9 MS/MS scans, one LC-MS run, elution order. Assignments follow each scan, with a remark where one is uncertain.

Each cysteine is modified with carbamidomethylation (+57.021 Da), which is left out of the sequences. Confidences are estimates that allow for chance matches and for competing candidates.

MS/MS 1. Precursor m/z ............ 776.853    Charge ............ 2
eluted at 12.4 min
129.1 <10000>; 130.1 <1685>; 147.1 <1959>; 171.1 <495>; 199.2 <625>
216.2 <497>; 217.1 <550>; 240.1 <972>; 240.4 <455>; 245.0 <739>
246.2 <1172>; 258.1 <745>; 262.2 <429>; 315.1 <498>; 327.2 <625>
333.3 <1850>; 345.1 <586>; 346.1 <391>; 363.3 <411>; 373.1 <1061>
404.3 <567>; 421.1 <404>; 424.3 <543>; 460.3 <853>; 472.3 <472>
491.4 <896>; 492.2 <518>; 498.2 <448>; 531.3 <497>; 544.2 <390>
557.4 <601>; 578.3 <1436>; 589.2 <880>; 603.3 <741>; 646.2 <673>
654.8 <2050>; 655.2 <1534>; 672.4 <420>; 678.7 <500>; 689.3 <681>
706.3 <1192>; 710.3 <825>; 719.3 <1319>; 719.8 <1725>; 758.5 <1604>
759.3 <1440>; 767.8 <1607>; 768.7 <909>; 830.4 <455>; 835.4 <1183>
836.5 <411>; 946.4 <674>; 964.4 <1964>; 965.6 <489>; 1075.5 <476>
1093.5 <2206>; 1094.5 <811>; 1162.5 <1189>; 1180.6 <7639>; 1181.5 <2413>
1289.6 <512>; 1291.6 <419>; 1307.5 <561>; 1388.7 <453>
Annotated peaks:
- 147.1: y1
- 246.2: y2
- 333.3: y3
- 404.3: y4
- 491.4: y5
- 578.3: y6
- 706.3: y7
- 835.4: y8
- 964.4: y9
- 1093.5: y10
- 1180.6: y11
- 654.8: y12(2+)
- 719.8: y13(2+)
- 245.0: b2
- 373.1: b3
- 460.3: b4
- 589.2: b5
- 1307.5: b12
- 129.1: y1-H2O
- 315.1: y3-H2O
- 689.3: y7-NH3
- 946.4: y9-H2O
- 1075.5: y10-H2O
- 1162.5: y11-H2O
- 1291.6: y12-NH3
- 710.3: y13-H2O(2+)
- 830.4: b7-NH3
- 1289.6: b12-H2O
- 1388.7: b13-H2O
- 217.1: a2
- 345.1: a3
- 767.8: p-H2O(2+)
- 836.5: y8 iso1
- 965.6: y9 iso1
- 1094.5: y10 iso1
- 1181.5: y11 iso1
Plausible peptides:
#1 N(deam)EKSEEEQSSASVK (almost certain)
Matched intensity: 72%
Cleavages seen: 13 of 13
Measured neutral mass: 1551.691 Da

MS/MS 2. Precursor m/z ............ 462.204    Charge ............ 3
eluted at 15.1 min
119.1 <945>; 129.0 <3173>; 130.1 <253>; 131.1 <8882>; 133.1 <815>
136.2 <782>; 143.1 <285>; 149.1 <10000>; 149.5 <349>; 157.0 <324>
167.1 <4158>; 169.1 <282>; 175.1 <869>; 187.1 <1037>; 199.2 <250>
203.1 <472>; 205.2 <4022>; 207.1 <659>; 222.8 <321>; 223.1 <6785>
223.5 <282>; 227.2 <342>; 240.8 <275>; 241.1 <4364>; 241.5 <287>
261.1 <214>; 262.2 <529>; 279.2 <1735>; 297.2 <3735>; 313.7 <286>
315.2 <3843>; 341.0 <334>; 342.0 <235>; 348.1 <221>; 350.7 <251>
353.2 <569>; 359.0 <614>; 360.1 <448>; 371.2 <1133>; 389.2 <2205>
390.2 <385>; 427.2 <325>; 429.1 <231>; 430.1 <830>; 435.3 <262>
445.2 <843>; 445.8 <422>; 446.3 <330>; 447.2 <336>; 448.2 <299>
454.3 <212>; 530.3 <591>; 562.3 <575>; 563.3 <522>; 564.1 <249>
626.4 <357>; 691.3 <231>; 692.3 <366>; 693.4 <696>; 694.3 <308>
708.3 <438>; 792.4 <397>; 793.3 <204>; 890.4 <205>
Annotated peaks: none made
Plausible peptides: unidentified
Measured neutral mass: 1383.590 Da

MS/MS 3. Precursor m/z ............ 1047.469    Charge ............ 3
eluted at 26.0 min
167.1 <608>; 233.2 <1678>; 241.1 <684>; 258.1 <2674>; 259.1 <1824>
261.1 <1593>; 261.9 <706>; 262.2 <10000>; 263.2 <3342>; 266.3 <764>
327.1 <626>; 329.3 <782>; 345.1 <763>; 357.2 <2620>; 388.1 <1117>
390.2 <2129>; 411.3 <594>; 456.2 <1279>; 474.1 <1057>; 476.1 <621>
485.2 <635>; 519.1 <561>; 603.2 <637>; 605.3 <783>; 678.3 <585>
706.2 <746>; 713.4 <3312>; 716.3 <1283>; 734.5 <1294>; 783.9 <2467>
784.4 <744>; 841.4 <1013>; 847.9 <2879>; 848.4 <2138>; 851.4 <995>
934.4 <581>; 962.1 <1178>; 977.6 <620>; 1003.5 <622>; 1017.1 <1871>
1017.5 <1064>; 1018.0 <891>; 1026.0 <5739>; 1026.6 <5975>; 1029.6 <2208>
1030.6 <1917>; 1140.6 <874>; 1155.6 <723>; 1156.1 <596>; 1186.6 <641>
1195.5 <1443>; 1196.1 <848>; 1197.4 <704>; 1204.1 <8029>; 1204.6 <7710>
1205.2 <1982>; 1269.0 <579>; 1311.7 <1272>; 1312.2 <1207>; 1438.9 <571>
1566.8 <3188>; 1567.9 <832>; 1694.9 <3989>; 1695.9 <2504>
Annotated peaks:
- 1566.8: y14
- 783.9: y14(2+)
- 1694.9: y16
- 847.9: y16(2+)
- 1026.0: y20(2+)
- 1155.6: y22(2+)
- 1204.1: y23(2+)
- 1311.7: y26(2+)
- 261.1: b2
- 519.1: b4
- 841.4: b25(3+)
- 258.1: y2-H2O
- 1017.1: y20-H2O(2+)
- 233.2: a2
- 706.2: a7
- 390.2: y3 or b3
- 716.3: b7-H2O or y6
- 1567.9: y14 iso1
- 1695.9: y16 iso1
Plausible peptides:
#1 MEEESGAPCVPSGN(deam)GAPGPKGEERPTQNEK (highly likely)
Matched intensity: 39%
Cleavages seen: 8 of 29
Measured neutral mass: 3139.385 Da

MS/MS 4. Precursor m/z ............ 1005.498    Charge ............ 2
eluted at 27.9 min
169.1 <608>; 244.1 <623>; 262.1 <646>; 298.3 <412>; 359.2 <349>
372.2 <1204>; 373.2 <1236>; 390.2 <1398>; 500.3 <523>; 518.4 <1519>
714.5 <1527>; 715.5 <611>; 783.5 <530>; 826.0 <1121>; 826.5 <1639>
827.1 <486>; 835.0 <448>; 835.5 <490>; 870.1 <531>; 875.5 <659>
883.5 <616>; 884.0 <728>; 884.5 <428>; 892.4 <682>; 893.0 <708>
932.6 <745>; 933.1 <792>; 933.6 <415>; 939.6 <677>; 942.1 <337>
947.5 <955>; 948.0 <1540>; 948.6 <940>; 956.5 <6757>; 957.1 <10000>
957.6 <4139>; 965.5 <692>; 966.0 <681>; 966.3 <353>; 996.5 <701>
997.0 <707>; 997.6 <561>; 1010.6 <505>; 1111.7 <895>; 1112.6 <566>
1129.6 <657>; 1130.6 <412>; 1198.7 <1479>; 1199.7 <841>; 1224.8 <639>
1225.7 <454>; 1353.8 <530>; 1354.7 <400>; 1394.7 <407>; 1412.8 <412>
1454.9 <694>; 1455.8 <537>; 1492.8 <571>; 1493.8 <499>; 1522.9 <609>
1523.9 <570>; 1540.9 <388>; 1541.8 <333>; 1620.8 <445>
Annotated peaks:
- 390.2: y3
- 518.4: y4
- 714.5: y6
- 359.2: b4
- 1129.6: b11
- 1492.8: b14
- 1620.8: b15
- 372.2: y3-H2O
- 373.2: y3-NH3
- 500.3: y4-H2O
- 939.6: y8-H3PO4
- 1010.6: y9-H3PO4
- 1224.8: y11-H3PO4
- 1353.8: y12-H3PO4
- 1454.9: y13-H3PO4
- 1198.7: b12-H3PO4
- 1394.7: b14-H3PO4
- 1522.9: b15-H3PO4
- 826.0: b16-H3PO4(2+) or y15-H3PO4(2+)
- 1111.7: y10-H3PO4 or b11-H2O
- 956.5: p-H3PO4(2+)
- 715.5: y6 iso1
- 1130.6: b11 iso1
- 1199.7: b12-H3PO4 iso1
- 1225.7: y11-H3PO4 iso1
- 1354.7: y12-H3PO4 iso1
- 1455.8: y13-H3PO4 iso1
- 1493.8: b14 iso1
- 1523.9: b15-H3PO4 iso1
Plausible peptides:
#1 SSSPVTELTARS(ph)PVKQDK (more likely than not)
#2 SSS(ph)PVTELTARSPVKQDK (less likely)
Measured neutral mass: 2008.981 Da

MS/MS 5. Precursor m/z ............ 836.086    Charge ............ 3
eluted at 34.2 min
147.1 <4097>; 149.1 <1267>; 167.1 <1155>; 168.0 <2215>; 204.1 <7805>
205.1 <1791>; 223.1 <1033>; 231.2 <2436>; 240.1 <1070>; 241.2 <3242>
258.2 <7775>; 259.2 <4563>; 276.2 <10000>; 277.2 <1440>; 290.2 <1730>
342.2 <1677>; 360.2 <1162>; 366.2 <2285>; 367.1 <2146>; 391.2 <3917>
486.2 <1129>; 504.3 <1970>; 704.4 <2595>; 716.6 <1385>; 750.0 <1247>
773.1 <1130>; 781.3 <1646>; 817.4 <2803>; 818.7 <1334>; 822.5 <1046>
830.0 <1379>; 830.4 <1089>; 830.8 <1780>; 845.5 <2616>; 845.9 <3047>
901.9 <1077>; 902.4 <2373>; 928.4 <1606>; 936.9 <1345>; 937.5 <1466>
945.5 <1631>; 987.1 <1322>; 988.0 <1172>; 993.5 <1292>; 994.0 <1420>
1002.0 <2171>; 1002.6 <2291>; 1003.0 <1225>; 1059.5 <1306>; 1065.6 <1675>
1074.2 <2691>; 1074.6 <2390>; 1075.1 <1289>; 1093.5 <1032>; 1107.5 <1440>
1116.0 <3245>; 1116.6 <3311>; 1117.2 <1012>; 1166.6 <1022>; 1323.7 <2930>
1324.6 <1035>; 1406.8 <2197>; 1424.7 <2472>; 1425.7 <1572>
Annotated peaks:
- 147.1: y1
- 276.2: y2
- 391.2: y3
- 504.3: y4
- 704.4: y6
- 817.4: y7
- 945.5: y8
- 1074.2: y19(2+)
- 716.6: y19(3+)
- 360.2: b3
- 1093.5: b10
- 1323.7: b12
- 1424.7: b13
- 845.5: b15(2+)
- 901.9: b16(2+)
- 937.5: b17(2+)
- 1002.0: b18(2+)
- 1116.0: b20(2+)
- 1166.6: y10-NH3
- 241.2: b2-H2O
- 342.2: b3-H2O
- 1406.8: b13-H2O
- 231.2: a2
- 781.3: b14(2+) or b7-NH3
- 928.4: y8-NH3 or b17-H2O(2+)
- 830.4: p-H2O(3+)
- 1324.6: b12 iso1
- 1425.7: b13 iso1
Plausible peptides:
#1 EETPGQRPVVTETHQLAELN(deam)EK (almost certain)
Matched intensity: 48%
Cleavages seen: 12 of 21
Measured neutral mass: 2505.236 Da

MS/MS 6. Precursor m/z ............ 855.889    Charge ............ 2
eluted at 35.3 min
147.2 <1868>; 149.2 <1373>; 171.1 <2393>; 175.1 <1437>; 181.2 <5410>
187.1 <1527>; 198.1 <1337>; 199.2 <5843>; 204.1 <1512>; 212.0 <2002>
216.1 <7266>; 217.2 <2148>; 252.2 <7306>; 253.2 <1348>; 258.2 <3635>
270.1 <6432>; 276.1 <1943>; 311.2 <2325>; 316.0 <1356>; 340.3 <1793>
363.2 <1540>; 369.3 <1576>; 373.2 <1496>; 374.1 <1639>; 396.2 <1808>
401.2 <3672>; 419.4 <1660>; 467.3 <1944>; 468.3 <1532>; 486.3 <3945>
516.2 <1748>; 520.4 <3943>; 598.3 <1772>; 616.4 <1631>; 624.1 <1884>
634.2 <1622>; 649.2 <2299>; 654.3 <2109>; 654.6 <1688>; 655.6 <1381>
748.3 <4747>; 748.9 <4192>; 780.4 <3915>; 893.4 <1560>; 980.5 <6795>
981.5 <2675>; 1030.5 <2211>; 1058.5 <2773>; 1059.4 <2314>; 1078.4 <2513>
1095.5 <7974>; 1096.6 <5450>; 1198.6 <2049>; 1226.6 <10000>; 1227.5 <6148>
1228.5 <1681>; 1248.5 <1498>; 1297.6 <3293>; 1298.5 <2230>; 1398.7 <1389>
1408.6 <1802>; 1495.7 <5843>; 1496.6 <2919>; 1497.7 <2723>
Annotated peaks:
- 147.2: y1
- 419.4: y4
- 520.4: y5
- 780.4: y7
- 893.4: y8
- 980.5: y9
- 1095.5: y10
- 1226.6: y11
- 1297.6: y12
- 1398.7: y13
- 1495.7: y14
- 748.3: y14(2+)
- 216.1: b2
- 616.4: b6
- 198.1: b2-H2O
- 199.2: b2-NH3
- 396.2: b4-H2O
- 467.3: b5-H2O
- 598.3: b6-H2O
- 649.2: y6 or y12(2+)
- 981.5: y9 iso1
- 1096.6: y10 iso1
- 1227.5: y11 iso1
- 1298.5: y12 iso1
- 1496.6: y14 iso1
Plausible peptides:
#1 SQPTAMN(deam)SIMETGNTK (highly likely)
Matched intensity: 51%
Cleavages seen: 11 of 15
Measured neutral mass: 1709.763 Da

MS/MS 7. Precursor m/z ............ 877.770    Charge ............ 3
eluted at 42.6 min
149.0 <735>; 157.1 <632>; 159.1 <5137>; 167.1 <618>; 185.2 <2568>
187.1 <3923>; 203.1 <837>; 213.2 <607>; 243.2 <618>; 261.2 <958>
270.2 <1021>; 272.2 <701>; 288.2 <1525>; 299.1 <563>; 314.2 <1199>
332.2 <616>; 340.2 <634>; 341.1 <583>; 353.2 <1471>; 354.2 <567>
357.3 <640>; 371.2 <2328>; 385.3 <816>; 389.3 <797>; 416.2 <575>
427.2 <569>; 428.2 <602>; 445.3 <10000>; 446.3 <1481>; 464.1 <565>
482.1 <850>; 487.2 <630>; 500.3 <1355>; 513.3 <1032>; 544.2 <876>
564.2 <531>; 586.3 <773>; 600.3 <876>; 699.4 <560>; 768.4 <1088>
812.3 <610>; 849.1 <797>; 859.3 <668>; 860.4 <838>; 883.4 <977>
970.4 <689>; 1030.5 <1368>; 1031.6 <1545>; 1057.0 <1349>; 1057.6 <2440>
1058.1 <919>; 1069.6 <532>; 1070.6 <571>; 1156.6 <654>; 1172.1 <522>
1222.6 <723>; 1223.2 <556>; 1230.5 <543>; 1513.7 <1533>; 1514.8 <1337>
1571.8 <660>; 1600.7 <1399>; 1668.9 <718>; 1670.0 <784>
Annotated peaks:
- 261.2: y2
- 445.3: y4
- 544.2: y5
- 768.4: y7
- 883.4: y8
- 1230.5: y11
- 1513.7: y14
- 1057.0: y20(2+)
- 1172.1: y22(2+)
- 1222.6: y23(2+)
- 187.1: b2
- 288.2: b3
- 389.3: b4
- 243.2: y2-H2O
- 427.2: y4-H2O
- 428.2: y4-NH3
- 270.2: b3-H2O
- 371.2: b4-H2O
- 500.3: b5-H2O
- 159.1: a2
- 1030.5: y9 or b10
- 1600.7: y15 or b16
- 446.3: y4 iso1
- 1514.8: y14 iso1
Plausible peptides:
#1 SVTTEPSSLKSPDASIFDSHVPSNK via the M+1 peak (almost certain)
Matched intensity: 56%
Cleavages seen: 11 of 24
Measured neutral mass: 2630.288 Da (M+1 peak)

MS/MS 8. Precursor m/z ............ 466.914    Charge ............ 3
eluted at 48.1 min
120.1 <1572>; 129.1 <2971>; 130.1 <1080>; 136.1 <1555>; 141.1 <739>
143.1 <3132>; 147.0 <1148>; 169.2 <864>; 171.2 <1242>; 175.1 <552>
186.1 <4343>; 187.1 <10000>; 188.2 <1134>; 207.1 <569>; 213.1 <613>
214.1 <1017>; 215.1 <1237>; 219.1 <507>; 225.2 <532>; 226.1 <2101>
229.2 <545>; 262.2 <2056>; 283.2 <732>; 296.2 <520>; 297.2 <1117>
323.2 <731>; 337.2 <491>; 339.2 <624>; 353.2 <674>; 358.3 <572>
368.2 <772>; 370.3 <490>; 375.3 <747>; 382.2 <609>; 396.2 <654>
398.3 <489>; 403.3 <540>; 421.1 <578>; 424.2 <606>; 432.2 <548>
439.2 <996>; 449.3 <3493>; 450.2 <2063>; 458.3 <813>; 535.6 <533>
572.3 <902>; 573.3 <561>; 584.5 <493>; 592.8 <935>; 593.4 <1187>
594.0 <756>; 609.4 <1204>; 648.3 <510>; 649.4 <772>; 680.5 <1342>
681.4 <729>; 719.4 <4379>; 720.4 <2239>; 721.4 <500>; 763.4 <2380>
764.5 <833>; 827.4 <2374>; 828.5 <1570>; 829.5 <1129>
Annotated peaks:
- 147.0: y1
- 262.2: y2
- 375.3: y3
- 609.4: y5
- 680.5: y6
- 827.4: y7
- 592.8: y10(2+)
- 649.4: y11(2+)
- 215.1: b2
- 572.3: b5
- 719.4: b6
- 439.2: b8(2+)
- 129.1: y1-H2O
- 358.3: y3-NH3
- 187.1: a2
- 120.1: imm(F)
- 681.4: y6 iso1
- 720.4: b6 iso1
- 828.5: y7 iso1
Plausible peptides:
#1 TLNN(deam)KFASFIDK (about even)
#2 TLN(deam)NKFASFIDK (about even)
Measured neutral mass: 1397.720 Da

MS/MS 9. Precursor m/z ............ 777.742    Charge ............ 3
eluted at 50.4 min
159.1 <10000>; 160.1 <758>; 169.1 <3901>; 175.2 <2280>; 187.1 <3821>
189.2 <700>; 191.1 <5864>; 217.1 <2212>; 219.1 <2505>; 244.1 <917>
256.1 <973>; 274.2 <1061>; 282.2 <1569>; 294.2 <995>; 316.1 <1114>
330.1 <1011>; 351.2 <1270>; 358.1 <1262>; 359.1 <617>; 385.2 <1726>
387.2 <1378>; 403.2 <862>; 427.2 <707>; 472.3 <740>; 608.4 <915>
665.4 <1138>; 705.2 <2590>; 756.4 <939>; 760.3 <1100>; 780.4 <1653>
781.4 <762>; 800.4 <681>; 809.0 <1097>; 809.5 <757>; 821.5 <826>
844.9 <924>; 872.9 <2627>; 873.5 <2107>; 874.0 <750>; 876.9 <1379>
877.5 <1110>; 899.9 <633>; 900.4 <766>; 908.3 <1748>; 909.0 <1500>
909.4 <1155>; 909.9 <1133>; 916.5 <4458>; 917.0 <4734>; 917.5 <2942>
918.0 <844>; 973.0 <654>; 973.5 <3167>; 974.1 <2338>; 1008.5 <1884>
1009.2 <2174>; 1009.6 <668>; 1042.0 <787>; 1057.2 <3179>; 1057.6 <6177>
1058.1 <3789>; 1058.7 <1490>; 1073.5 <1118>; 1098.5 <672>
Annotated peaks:
- 175.2: y1
- 821.5: y7
- 809.0: y14(2+)
- 844.9: y15(2+)
- 872.9: y16(2+)
- 916.5: y17(2+)
- 973.0: y18(2+)
- 1008.5: y19(2+)
- 1057.2: y20(2+)
- 705.2: y20(3+)
- 219.1: b2
- 316.1: b3
- 387.2: b4
- 191.1: a2
Plausible peptides:
#1 M(ox)APALSGANLTSPR(me2)VPLSAYDR (less likely)
Measured neutral mass: 2330.204 Da

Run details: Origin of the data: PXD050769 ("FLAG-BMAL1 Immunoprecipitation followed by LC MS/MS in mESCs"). The sample was obtained from Mus musculus. Conditions of this sample: strain: embryonic stem cells; material: nuclear extract; genotype: FLAG-BMAL1 expressing; treatment: anti-FLAG immunoprecipitation; extract: anti-FLAG pull-down, on-bead tryptic digest. The peptides come from proteins digested with trypsin. Fragment spectra were generated by HCD and measured on LTQ Orbitrap. Expect fragment mass errors of up to 0.5 m/z.